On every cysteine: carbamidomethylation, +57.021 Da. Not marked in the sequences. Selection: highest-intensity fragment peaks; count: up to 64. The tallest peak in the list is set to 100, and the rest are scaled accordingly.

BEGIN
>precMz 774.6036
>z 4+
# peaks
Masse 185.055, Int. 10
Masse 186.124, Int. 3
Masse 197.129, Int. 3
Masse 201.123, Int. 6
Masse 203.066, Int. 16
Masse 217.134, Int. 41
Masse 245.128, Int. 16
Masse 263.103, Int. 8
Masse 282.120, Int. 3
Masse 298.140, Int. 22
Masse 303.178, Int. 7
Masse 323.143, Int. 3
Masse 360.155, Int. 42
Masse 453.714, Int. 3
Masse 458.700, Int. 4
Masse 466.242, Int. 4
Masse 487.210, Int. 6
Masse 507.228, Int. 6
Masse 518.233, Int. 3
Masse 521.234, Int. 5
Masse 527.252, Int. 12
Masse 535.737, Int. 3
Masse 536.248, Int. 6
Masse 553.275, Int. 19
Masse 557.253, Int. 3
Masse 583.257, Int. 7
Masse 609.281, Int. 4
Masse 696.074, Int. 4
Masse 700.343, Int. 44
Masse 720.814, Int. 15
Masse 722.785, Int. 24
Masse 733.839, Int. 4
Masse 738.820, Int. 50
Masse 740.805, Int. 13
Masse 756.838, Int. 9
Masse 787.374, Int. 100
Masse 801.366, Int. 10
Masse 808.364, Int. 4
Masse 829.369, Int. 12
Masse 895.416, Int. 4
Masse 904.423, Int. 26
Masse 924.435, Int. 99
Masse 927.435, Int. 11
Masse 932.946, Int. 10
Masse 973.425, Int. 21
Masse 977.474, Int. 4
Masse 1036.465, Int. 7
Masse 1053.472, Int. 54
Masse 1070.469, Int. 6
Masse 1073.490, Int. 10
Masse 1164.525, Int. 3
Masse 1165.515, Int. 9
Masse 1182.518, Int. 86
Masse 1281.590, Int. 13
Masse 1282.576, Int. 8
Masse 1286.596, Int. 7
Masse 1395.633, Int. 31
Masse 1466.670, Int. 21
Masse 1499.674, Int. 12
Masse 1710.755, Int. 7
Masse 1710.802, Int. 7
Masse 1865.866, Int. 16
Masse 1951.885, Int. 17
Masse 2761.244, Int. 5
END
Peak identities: 303.178: y3+, 466.242: y4+, 553.275: y5+, 700.343: y6+, 787.374: y7+, 924.435: y8+, 1053.472: y9+, 1182.518: y10+, 1281.590: y11+, 1395.633: y12+, 1466.670: y13+, 733.839: y13++, 1710.802: y15+, 904.423: y16++, 932.946: y17++, 1951.885: y18+, 1073.490: y20++, 203.066: b2+, 536.248: y5-NH3+, 453.714: y8-H2O++, 518.233: y9-H2O++, 583.257: y10-NH3++, 895.416: y16-H2O++, 185.055: b2-H2O+, 298.140: b3-H2O+, 201.123: internal SL, 217.134: internal PF-CO, 245.128: internal PF, 263.103: internal FD, 282.120: internal GHS, 360.155: internal PFD, 507.228: internal PFDF
Top candidate: DSLPFDFQGHSGPPFANVEEHSFSYGAR, secure
Modified residues: none; Elemental formula: C140H191N37O44; Calculated monoisotopic mass: 3094.3846 Da; Error: +0.2 ppm; Bond coverage: 17 of 27; Protein's organism: Homo sapiens; Measured neutral mass: 3094.385 Da; Residues the ladder does not order: D1-S2, L3-Q8, G9-H10, P14-F15, G26-R28

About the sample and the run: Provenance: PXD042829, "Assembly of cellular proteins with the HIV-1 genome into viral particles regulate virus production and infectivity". The sample was sourced from Homo sapiens. Experimental condition: strain: SupT1; material: Flag immunoprecipitate from cell lysate. Protease used: trypsin. The peptides were measured on Q Exactive. Note that fragments of known charge are reported as if singly charged.